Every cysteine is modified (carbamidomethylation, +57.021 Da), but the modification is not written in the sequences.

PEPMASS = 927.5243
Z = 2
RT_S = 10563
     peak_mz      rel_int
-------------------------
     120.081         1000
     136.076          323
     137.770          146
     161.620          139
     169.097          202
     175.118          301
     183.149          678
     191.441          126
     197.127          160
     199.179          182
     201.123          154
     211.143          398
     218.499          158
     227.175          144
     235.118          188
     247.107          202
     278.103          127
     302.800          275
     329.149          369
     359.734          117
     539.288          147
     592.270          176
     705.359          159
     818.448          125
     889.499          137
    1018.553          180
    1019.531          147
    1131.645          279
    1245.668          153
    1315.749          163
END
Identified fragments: 120.081 [imm F], 136.076 [imm Y], 169.097 [internal AP], 183.149 [internal LP-28], 199.179 [a2], 201.123 [internal IS], 211.143 [internal LP], 227.175 [b2], 235.118 [internal PH], 329.149 [y2], 539.288 [y4], 592.270 [internal PHVEE], 705.359 [internal PHVEEL], 889.499 [b8], 1018.553 [b9], 1131.645 [b10], 1315.749 [b12]
Putative peptide: LISLPHVEELIAPIFY (90%)
Mods: none
Chemical formula: C91H140N18O23
Calculated mass: 1853.0339 Da
Mass error: +0.1 ppm
Bonds covered: 6 of 15
From protein: Glutamine--fructose-6-phosphate aminotransferase [isomerizing] (glmS, B4F0F0)
Taxon: Proteus mirabilis
Observed mass: 1853.034 Da
Specificity: one end was not made by the enzyme

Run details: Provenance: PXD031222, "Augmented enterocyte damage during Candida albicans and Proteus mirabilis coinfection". The study's record names Candida albicans and Proteus mirabilis HI4320. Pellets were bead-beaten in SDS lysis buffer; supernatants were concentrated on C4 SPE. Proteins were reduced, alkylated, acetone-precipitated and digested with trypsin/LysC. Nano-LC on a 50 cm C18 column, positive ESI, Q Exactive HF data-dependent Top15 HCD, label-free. Conditions of this sample: strain: HI4320; medium: KBM cell culture medium; treatment: none (unconditioned medium); time: 5 h. Enzyme used for proteolysis: trypsin. Instrument for these spectra: Q Exactive HF.